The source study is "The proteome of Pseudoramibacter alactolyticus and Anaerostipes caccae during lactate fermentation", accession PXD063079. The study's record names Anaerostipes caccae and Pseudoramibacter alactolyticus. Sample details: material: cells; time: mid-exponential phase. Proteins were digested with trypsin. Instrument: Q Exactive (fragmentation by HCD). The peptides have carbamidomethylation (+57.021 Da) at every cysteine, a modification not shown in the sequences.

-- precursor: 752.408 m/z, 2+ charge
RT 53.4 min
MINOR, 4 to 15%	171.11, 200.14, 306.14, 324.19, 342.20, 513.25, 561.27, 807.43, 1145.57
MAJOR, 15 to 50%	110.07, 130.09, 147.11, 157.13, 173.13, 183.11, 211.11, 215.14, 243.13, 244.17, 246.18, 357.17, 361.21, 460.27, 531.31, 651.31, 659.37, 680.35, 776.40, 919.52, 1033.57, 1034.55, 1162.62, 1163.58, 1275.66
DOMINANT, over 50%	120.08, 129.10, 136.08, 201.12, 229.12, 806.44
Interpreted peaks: 147.11 y1, 246.18 y2, 361.21 y3, 460.27 y4, 531.31 y5, 659.37 y6, 806.44 y7, 919.52 y8, 1033.57 y9, 1162.62 y10, 229.12 b2, 342.20 b3, 129.10 y1-H2O, 130.09 y1-NH3, 1145.57 y10-NH3, 211.11 b2-H2O, 324.19 b3-H2O, 680.35 b6-H2O, 201.12 a2, 171.11 AV internal, 215.14 IE-CO internal, 243.13 IE internal, 357.17 IEN internal, 120.08 F immonium
Ranked matches:
1) EVIENLFQAVDVK (0.99)
Mods: none; Molecular formula: C68H110N16O22; Share of listed intensity explained: 71%; Backbone bonds with an ion: 11 of 12; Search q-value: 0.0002; Source protein: CRISPR-associated protein, CT1132 family (ANACAC_00044, B0M917); Measured neutral mass: 1502.801 Da; Order taken from the database: E1-V2